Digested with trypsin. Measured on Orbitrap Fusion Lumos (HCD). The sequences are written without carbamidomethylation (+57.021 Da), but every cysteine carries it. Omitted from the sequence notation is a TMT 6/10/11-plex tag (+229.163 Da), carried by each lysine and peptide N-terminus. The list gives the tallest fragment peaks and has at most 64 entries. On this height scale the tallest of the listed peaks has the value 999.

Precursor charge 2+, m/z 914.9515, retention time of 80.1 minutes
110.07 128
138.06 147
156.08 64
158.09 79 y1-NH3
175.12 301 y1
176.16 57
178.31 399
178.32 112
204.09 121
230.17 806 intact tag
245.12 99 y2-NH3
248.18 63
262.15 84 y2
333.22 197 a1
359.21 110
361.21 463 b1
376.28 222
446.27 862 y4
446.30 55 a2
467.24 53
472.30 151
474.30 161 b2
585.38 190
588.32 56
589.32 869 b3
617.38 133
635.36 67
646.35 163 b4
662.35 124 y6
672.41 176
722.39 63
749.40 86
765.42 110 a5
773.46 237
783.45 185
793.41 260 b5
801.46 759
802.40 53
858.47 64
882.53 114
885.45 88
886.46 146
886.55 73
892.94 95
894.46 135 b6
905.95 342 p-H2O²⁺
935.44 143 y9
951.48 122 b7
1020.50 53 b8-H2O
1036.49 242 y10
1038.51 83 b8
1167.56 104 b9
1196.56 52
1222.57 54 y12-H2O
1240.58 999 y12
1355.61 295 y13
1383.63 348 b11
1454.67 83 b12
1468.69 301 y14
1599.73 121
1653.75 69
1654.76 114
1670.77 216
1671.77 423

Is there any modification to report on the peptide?
No, none.

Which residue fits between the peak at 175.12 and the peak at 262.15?
Delta = 87.03; match: serine (S) (residue mass 87.03).

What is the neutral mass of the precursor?
A neutral mass of 1827.888 Da follows from (m/z − 1.00728) × 2.

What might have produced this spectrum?
* MLDGFTGSETDALSR, probability 99%

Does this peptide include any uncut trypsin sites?
None were missed.